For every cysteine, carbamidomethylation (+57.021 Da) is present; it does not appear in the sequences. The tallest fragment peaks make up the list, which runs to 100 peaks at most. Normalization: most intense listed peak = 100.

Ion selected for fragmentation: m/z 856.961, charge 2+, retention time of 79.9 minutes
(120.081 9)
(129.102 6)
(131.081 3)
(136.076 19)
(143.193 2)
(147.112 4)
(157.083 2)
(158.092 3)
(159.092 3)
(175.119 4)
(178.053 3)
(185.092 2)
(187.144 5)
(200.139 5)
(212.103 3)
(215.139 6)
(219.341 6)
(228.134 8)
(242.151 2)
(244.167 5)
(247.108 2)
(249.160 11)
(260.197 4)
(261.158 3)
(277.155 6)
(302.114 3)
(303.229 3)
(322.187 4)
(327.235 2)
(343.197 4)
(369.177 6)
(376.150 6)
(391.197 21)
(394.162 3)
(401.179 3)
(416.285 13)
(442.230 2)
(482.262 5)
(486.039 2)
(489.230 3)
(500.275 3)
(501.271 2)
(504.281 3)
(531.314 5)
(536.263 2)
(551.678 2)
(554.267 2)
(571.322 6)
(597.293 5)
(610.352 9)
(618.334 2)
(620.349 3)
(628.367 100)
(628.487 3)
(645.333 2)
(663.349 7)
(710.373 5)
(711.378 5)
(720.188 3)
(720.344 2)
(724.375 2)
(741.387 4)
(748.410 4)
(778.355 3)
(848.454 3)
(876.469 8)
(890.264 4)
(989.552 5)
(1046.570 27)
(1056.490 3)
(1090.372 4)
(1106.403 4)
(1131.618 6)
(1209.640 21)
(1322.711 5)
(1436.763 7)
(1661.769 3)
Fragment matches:
175.119,y1
322.187,y2
620.349,y5
748.410,y6
876.469,y7
989.552,y8
1046.570,y9
1209.640,y10
1322.711,y11
1436.763,y12
277.155,b2
391.197,b3
504.281,b4
158.092,y1-NH3
710.373,y12-NH3²⁺
249.160,a2
120.081,immonium F
136.076,immonium Y
Sequence: YINLYGLQQQGIFR
Probability correct: 99%
Alternatives: n/a
Monoisotopic mass: 1711.9046 Da; Matched intensity: 34%; Bond coverage: 10 of 13; Species: Homo sapiens; Precursor neutral mass: 1711.907 Da; Residues the ladder does not order: Y1-I2, Q10-I12

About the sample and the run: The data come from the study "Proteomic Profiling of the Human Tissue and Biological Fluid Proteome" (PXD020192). Material from Homo sapiens was analysed. Label-free LC-MS/MS profiling of the normal human proteome across histologically normal tissues and organs collected at autopsy, combined with biological fluid data from healthy individuals. Tissues were pooled by tissue type and processed in duplicate; the runs here cover two brain regions. The sample: material: frontal cortex; clinical group: normal. Peptides were generated by digestion with trypsin. MS/MS on Q Exactive HF, fragmentation by HCD.